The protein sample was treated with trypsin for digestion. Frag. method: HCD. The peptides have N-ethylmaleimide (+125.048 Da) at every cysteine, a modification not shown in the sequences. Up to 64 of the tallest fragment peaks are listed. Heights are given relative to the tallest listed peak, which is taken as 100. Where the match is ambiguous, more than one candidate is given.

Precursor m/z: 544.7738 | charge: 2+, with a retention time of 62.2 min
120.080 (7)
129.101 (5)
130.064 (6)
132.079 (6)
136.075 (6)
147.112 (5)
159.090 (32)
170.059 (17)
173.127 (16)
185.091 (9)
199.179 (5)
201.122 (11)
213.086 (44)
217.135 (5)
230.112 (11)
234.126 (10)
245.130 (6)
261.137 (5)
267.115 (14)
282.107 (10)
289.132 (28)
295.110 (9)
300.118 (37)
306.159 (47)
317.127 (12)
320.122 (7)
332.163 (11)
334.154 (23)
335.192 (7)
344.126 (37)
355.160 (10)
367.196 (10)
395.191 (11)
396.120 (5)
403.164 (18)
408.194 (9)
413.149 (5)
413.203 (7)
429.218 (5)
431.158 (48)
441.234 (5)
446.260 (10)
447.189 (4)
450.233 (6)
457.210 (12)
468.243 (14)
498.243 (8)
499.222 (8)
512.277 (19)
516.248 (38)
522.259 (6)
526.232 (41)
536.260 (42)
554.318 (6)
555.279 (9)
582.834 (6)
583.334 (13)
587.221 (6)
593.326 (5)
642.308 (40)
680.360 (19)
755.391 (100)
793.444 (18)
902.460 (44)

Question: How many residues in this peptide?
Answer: It has 9 residues.

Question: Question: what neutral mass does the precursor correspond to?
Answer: 1087.533 Da, from (m/z − 1.00728) × 2.

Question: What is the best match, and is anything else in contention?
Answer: WFLSGYTSK - 99%

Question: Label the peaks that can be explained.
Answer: 120.080 imm F, 129.101 y1-H2O, 136.075 imm Y, 147.112 y1, 159.090 imm W, 306.159 a2, 334.154 b2, 335.192 y3, 536.260 precursor-NH3++, 555.279 y5, 642.308 y6, 755.391 y7, 902.460 y8